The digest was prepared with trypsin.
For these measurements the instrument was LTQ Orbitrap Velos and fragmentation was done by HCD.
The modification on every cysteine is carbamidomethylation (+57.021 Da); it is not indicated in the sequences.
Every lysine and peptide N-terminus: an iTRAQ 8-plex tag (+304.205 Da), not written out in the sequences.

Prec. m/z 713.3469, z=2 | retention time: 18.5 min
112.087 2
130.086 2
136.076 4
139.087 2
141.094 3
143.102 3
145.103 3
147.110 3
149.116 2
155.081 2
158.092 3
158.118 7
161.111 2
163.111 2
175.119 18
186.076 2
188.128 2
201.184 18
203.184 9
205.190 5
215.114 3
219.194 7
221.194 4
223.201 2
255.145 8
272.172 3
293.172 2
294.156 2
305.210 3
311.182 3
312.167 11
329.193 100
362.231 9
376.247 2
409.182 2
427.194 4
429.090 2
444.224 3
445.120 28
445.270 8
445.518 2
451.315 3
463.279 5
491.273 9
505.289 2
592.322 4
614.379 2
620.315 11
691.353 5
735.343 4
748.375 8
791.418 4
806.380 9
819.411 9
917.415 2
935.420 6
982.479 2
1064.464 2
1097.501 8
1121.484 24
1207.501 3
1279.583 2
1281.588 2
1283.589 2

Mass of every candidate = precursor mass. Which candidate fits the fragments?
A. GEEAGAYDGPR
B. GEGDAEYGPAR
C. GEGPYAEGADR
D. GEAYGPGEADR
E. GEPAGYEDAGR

Which one? A, GEEAGAYDGPR.

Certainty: 99%
What each peak is: R-NH3 immonium (112.087), Y immonium (136.076), int GP (155.081), y1-NH3 (158.092), y1 (175.119), y2-NH3 (255.145), y2 (272.172), tag ion (305.210), y3-H2O (311.182), y3-NH3 (312.167), y3 (329.193), b1 (362.231), y4-NH3 (427.194), y4 (444.224), a2 (463.279), b2 (491.273), a3 (592.322), b3 (620.315), b4 (691.353), y7 (735.343), b5 (748.375), a6 (791.418), y8 (806.380), b6 (819.411), y9-H2O (917.415), y9 (935.420), b7 (982.479), y10 (1064.464), b8 (1097.501)